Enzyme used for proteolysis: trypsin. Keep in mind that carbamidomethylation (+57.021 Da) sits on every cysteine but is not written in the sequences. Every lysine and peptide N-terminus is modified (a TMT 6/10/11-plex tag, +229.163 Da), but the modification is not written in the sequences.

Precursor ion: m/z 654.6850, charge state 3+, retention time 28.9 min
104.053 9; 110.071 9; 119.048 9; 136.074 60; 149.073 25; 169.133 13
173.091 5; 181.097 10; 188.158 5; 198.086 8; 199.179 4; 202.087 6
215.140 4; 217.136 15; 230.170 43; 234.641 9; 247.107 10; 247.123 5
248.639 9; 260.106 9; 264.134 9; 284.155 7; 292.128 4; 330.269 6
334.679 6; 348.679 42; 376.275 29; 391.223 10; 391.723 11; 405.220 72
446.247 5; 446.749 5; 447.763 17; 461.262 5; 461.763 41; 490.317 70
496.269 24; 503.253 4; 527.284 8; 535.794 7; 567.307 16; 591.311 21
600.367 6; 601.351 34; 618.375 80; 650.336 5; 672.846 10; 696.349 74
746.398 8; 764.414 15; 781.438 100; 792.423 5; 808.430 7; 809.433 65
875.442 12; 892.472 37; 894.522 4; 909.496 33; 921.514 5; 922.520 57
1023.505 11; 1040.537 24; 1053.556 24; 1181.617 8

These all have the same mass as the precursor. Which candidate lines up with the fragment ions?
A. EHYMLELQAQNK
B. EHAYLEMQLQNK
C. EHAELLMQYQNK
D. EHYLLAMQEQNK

Chosen: C (EHAELLMQYQNK). The number of matched b and y ions is 6 for A, 8 for B, 22 for C and 6 for D.

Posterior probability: 0.98
Fragment assignments: y(4)+ 781.438, y(3)+ 618.375, b(4)+ 696.349, b(5)++ 405.220, y(2)+ 490.317, b(5)+ 809.433, immonium Y 136.074, b(6)+ 922.520, tag ion 230.170, b(4)++ 348.679, b(6)++ 461.763, y(5)-NH3+ 892.472, y(3)-NH3+ 601.351, y(5)+ 909.496, y(1)+ 376.275, b(7)+ 1053.556, b(2)+ 496.269, y(6)+ 1040.537, b(8)++ 591.311, b(3)+ 567.307, y(4)-NH3+ 764.414, y(6)-NH3+ 1023.505, y(4)++ isotope 391.723, y(4)++ 391.223, b(9)++ 672.846, immonium M 104.053, internal-MQ 260.106, internal-QY-CO 264.134, b(2)++ 248.639, immonium H 110.071, b(7)++ 527.284, b(8)+ 1181.617, b(3)++ 284.155, y(3)-H2O+ 600.367, internal-QY 292.128, a(6)+ 894.522